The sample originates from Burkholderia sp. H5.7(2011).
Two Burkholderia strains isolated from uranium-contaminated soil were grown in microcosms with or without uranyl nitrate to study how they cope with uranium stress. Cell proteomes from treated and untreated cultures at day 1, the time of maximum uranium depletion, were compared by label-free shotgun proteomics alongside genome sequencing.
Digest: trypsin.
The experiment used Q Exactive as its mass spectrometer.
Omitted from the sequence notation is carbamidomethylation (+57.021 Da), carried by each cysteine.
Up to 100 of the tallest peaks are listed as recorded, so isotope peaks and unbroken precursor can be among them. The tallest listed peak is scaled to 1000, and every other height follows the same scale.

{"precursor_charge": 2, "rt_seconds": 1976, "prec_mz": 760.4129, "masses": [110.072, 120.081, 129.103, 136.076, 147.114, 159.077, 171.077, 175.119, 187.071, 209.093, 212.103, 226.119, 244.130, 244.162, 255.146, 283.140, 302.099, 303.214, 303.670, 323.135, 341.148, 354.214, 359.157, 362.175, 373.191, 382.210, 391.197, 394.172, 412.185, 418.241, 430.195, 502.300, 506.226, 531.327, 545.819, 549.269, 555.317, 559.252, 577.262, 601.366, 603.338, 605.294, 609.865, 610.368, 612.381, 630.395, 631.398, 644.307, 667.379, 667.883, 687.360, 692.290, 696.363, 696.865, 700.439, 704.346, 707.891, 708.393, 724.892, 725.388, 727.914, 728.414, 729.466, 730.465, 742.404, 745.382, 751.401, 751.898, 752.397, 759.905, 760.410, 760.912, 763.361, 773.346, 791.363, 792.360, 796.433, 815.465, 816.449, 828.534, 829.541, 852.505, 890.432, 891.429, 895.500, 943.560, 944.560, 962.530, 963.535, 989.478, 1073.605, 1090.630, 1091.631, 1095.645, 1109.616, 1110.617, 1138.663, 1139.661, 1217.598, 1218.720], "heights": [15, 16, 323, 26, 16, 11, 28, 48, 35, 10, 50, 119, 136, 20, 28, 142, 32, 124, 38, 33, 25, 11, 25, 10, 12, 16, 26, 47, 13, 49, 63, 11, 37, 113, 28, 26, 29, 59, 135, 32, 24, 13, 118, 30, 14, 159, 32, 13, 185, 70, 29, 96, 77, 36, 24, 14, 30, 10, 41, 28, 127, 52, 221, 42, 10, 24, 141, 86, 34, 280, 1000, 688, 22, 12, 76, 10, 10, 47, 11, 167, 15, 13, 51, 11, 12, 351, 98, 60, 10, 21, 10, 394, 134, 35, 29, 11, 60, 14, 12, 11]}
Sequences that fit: {"ADDKFDVVVLDRK": "99%"}
PTMs: none; Molecular formula: C67H110N18O22; Monoisotopic mass: 1518.8042 Da; Error: +4.6 ppm; Measured neutral mass: 1518.811 Da
Fragment annotation: 147.11 y1 | 303.21 y2 | 418.24 y3 | 531.33 y4 | 630.40 y5 | 729.47 y6 | 828.53 y7 | 943.56 y8 | 1090.63 y9 | 545.82 y9^2 | 1218.72 y10 | 609.87 y10^2 | 667.38 y11^2 | 724.89 y12^2 | 187.07 b2 | 302.10 b3 | 430.20 b4 | 577.26 b5 | 692.29 b6 | 791.36 b7 | 890.43 b8 | 1217.60 b11 | 687.36 b12^2 | 129.10 y1-H2O | 612.38 y5-H2O | 1073.61 y9-NH3 | 412.19 b4-H2O | 559.25 b5-H2O | 773.35 b7-H2O | 159.08 a2 | 549.27 a5 | 763.36 a7 | 751.40 precursor-H2O^2 | 760.41 precursor^2 | 244.13 int DK | 359.16 int DDK | 362.18 int FDV | 391.20 int DKF | 506.23 int DDKF | 120.08 imm F | 610.37 y10^2 M+1 | 631.40 y5 M+1 | 667.88 y11^2 M+1 | 725.39 y12^2 M+1 | 730.47 y6 M+1 | 751.90 precursor-H2O^2 M+1 | 752.40 precursor-H2O^2 M+2 | 760.91 precursor^2 M+1 | 792.36 b7 M+1 | 829.54 y7 M+1 | 891.43 b8 M+1 | 944.56 y8 M+1 | 1091.63 y9 M+1